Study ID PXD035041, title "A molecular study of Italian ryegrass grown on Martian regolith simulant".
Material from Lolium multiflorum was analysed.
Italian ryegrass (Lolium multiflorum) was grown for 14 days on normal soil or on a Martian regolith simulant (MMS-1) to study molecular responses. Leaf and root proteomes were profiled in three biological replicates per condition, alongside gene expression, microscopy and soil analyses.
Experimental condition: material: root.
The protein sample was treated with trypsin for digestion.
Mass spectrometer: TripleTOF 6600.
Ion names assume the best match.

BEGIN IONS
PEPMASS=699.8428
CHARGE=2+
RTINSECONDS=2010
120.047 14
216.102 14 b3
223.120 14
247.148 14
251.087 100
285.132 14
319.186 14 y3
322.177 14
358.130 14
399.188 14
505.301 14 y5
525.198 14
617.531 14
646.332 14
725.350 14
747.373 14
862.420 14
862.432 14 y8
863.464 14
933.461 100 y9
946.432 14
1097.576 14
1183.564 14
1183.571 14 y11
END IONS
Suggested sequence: SAGSYADELVSTAK (confidence 90%)
Modifications: none
Precursor error: +2.6 ppm
Organism: Lolium multiflorum
Order not fixed by the main ion series: S1-G3, S4-Y5, D7-L9, V10-S11, T12-K14